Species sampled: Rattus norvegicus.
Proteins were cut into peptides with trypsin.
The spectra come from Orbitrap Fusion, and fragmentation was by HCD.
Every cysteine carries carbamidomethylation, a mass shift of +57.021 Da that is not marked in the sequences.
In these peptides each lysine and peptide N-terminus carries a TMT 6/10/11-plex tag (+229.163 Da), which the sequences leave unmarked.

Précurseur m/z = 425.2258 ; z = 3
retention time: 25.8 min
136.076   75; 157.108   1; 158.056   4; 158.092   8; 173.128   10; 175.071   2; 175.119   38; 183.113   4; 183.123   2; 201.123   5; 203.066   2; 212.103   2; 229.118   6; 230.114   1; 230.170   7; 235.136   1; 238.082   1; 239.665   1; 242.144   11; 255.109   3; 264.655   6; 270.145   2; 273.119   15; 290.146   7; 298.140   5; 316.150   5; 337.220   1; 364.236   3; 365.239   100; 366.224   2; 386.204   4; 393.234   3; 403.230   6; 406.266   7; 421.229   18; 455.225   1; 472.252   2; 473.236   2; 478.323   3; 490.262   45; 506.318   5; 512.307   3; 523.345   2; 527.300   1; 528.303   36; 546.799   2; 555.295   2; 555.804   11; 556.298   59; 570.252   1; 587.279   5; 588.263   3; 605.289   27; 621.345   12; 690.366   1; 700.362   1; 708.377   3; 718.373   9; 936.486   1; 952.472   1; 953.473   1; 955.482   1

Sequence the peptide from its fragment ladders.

Since the precursor at m/z 425.2258 has charge 3+, its neutral mass is 1272.656 Da.

The y ions, taken from the C-terminus, build up from water plus a proton (19.018):
y1 175.119: +156.101 = R
y2 290.146: +115.027 = D
y3 403.230: +113.084 = L/I
y4 490.262: +87.032 = S
y5 605.289: +115.027 = D
y6 718.373: +113.084 = L/I
What remains between the final y ion and the whole peptide (MH+)? 555.29 = tentatively Y + Y, after taking off the terminal +229.16

The b series is read from the N-terminus and starts from a proton (1.007):
b1 393.234: +392.227 = Y with the terminal +229.16
b2 556.298: +163.064 = Y

YYLDSLDR, calculated mass 1272.655 Da, is the peptide that was matched. These steps cannot tell L from I.

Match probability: 99%
What each peak is: imm Y (136.076), y1-H2O (157.108), y1-NH3 (158.092), int SL-CO (173.128), int DS-CO (175.071), y1 (175.119), int SL-H2O (183.113), int SL (201.123), int DS (203.066), int LD (229.118), intact tag (230.170), y2-NH3 (273.119), y2 (290.146), int LDS-H2O (298.140), int LDS (316.150), a1 (365.239), y3-NH3 (386.204), b1 (393.234), y3 (403.230), y4-H2O (472.252), y4-NH3 (473.236), y4 (490.262), a2 (528.303), b2 (556.298), y5-H2O (587.279), y5-NH3 (588.263), y5 (605.289), y6-H2O (700.362), y6 (718.373)